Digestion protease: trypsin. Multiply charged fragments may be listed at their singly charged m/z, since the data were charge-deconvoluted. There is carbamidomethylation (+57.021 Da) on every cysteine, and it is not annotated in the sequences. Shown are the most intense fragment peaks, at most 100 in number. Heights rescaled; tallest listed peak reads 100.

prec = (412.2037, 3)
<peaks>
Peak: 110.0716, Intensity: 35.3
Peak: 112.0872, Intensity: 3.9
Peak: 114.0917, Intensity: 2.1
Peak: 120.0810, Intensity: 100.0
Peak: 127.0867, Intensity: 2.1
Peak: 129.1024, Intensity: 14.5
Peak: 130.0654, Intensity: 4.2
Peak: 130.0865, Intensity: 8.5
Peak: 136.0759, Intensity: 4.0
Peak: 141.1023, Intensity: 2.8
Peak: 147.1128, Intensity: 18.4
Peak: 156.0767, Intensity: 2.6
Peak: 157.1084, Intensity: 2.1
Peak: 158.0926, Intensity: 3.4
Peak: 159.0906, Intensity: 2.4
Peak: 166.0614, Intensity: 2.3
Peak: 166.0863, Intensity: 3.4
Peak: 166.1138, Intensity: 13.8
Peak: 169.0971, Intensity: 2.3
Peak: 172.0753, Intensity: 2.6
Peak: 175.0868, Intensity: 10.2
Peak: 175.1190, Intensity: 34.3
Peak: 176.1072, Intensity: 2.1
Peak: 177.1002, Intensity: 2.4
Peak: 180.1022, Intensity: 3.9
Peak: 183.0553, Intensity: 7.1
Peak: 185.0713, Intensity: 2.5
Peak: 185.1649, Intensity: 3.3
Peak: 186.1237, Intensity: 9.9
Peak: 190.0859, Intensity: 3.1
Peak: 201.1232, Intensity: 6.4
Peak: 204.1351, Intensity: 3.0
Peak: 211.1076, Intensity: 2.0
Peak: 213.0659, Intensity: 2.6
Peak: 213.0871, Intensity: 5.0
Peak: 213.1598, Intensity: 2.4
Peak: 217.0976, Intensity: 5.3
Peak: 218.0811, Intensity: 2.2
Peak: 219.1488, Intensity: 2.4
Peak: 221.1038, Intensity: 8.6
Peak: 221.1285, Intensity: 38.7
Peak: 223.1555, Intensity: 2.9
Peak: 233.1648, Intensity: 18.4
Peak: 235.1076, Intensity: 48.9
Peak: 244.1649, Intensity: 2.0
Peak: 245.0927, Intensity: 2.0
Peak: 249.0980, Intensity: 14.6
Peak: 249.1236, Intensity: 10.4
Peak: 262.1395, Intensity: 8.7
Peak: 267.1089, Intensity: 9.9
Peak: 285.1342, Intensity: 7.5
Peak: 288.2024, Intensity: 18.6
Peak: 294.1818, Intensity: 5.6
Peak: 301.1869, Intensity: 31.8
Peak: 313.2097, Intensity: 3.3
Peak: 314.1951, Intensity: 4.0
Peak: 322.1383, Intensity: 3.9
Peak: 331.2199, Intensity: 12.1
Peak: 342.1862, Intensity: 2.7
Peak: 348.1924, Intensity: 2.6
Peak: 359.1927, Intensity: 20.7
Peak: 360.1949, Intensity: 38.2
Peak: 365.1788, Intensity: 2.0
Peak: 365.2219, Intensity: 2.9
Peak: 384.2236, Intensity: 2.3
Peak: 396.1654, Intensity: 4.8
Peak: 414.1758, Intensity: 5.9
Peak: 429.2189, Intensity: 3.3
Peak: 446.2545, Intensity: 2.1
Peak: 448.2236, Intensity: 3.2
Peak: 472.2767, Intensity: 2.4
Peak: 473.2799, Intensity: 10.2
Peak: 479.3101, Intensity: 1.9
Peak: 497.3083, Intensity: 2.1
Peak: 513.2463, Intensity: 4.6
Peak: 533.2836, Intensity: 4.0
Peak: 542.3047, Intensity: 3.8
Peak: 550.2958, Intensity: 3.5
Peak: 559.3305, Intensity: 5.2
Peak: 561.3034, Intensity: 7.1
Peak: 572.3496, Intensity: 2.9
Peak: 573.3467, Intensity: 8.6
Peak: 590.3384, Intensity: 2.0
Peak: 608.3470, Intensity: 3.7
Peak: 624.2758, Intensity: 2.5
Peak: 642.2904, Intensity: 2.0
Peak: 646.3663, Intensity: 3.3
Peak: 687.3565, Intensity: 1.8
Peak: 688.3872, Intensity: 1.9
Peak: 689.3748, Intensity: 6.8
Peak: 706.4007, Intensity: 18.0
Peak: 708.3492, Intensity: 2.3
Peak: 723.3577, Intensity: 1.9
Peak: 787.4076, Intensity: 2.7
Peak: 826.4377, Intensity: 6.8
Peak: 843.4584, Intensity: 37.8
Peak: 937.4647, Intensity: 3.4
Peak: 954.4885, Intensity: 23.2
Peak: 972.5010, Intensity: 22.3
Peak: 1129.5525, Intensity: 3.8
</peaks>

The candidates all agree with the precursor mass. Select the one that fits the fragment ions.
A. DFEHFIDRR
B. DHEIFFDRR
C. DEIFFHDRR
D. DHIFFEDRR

A: DFEHFIDRR. How many b and y ions match? 7 for A, 5 for B, 4 for C and 5 for D.

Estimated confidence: near certain
Annotated peaks: 175.12 y1 | 331.22 y2 | 166.11 y2++ | 559.33 y4 | 706.40 y5 | 843.46 y6 | 972.50 y7 | 157.11 y1-H2O | 158.09 y1-NH3 | 313.21 y2-H2O | 314.20 y2-NH3 | 429.22 y3-NH3 | 542.30 y4-NH3 | 688.39 y5-H2O | 689.37 y5-NH3 | 826.44 y6-NH3 | 954.49 y7-H2O | 245.09 b2-H2O | 235.11 a2 | 249.10 int EH-H2O | 267.11 int EH | 285.13 int HF | 396.17 int FEH-H2O | 414.18 int FEH | 513.25 int HFID | 110.07 Imm-H | 112.09 Imm-R-NH3 | 120.08 Imm-F